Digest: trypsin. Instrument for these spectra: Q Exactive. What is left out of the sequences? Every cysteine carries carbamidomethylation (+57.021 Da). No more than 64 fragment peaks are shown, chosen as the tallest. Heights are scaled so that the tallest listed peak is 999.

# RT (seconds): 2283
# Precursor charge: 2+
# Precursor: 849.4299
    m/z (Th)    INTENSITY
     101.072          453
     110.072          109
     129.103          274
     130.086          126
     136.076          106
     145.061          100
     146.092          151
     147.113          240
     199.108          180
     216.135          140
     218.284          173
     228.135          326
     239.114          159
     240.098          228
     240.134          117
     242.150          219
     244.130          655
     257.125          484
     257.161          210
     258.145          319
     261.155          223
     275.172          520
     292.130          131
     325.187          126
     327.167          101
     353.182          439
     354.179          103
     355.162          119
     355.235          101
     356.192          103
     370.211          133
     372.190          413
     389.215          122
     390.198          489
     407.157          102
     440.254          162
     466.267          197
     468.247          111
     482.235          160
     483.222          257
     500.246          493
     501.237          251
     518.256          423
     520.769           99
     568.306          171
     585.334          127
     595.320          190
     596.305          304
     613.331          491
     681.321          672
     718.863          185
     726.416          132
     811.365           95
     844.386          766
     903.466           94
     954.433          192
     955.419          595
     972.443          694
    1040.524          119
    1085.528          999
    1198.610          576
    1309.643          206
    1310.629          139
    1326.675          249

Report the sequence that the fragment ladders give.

The precursor is at m/z 849.4299, its charge is 2+, and its neutral mass is 1696.845 Da.

Here is the y series, read from the C-terminus and starting from water plus a proton (19.018):
y1 147.113: +128.095 = K
y2 275.172: +128.059 = Q
y3 390.198: +115.026 = D
y4 518.256: +128.058 = Q
y5 681.321: +163.065 = Y
y6 844.386: +163.065 = Y
y7 972.443: +128.057 = Q
y8 1085.528: +113.085 = L/I
y9 1198.610: +113.082 = L/I
y10 1326.675: +128.065 = Q
From the last y ion up to MH+: 371.18 = a gap, left open

b ladder, starting at 1.007 for a proton, read from the N-terminus:
b2 145.061: +144.054 = a gap, perhaps G + S
b3 244.130: +99.069 = V
b4 372.190: +128.060 = Q
b5 500.246: +128.056 = Q
b6 613.331: +113.085 = L/I
b7 726.416: +113.085 = L/I

From these steps alone: [144.054]VQQLLQYYQDQK. Each L may be isoleucine.

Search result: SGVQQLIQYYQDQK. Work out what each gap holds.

Gap 144.054 -> SG (144.053)
Whole peptide: calculated 1696.842 Da, measured 1696.845.

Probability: 99%
Marked peaks:
| m/z | ion |
|---|---|
| 147.113 | y1 |
| 275.172 | y2 |
| 390.198 | y3 |
| 518.256 | y4 |
| 681.321 | y5 |
| 844.386 | y6 |
| 972.443 | y7 |
| 1085.528 | y8 |
| 1198.610 | y9 |
| 1326.675 | y10 |
| 145.061 | b2 |
| 244.130 | b3 |
| 372.190 | b4 |
| 500.246 | b5 |
| 613.331 | b6 |
| 726.416 | b7 |
| 129.103 | y1-H2O |
| 130.086 | y1-NH3 |
| 257.161 | y2-H2O |
| 258.145 | y2-NH3 |
| 954.433 | y7-H2O |
| 955.419 | y7-NH3 |
| 1309.643 | y10-NH3 |
| 718.863 | y11-H2O^2 |
| 354.179 | b4-H2O |
| 355.162 | b4-NH3 |
| 482.235 | b5-H2O |
| 483.222 | b5-NH3 |
| 595.320 | b6-H2O |
| 596.305 | b6-NH3 |
| 216.135 | a3 |
| 585.334 | a6 |
| 228.135 | internal-VQ |
| 242.150 | internal-QL |
| 257.125 | internal-QQ |
| 292.130 | internal-QY |
| 355.235 | internal-QLI |
| 356.192 | internal-VQQ |
| 370.211 | internal-QQL |
| 407.157 | internal-YQD |
| 101.072 | immonium Q |
| 136.076 | immonium Y |